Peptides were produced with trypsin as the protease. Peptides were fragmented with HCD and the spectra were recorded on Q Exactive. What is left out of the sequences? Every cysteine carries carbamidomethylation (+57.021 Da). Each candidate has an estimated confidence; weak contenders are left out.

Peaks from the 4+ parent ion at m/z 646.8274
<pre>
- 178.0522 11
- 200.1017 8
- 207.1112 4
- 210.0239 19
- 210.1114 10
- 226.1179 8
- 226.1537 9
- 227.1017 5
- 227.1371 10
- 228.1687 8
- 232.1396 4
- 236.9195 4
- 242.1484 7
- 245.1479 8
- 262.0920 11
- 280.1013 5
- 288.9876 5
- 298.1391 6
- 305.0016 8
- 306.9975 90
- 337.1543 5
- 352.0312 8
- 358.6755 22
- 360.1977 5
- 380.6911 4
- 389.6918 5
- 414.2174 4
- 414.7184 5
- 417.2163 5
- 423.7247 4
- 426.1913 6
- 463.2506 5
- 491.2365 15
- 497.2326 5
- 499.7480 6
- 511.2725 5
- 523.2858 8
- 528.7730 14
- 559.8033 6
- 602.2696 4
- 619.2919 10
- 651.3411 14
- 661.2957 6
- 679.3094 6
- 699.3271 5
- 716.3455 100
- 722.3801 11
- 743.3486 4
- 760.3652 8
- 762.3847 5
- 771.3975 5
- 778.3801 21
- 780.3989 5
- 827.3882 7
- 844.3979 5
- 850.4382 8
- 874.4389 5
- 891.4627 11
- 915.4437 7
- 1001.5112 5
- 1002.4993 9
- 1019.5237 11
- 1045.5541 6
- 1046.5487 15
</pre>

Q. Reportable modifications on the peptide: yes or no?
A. None to report.

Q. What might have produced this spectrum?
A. {"QAHSGPTVLQPKPEAQAQPQMQGR": "99%"}

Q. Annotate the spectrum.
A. 232.1396 [y2], 360.1977 [y3], 491.2365 [y4], 619.2919 [y5], 716.3455 [y6], 358.6755 [y6++], 844.3979 [y7], 915.4437 [y8], 200.1017 [b2], 337.1543 [b3], 679.3094 [b7], 778.3801 [b8], 389.6918 [b8++], 891.4627 [b9], 1019.5237 [b10], 771.3975 [b15++], 602.2696 [y5-NH3], 699.3271 [y6-NH3], 827.3882 [y7-NH3], 661.2957 [b7-H2O], 760.3652 [b8-H2O], 380.6911 [b8-H2O++], 874.4389 [b9-NH3], 1001.5112 [b10-H2O], 1002.4993 [b10-NH3], 762.3847 [b15-H2O++], 226.1179 [int. QP], 226.1537 [int. PK], 227.1017 [int. PE], 242.1484 [int. LQ], 298.1391 [int. PEA], 497.2326 [int. PEAQA], 523.2858 [int. PKPEA], 651.3411 [int. PKPEAQ]

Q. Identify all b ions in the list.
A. b2, b3, b7, b8, b9, b10 and b15.

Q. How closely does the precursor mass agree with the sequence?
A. theoretical_mz=646.8317; error=-6.6 ppm.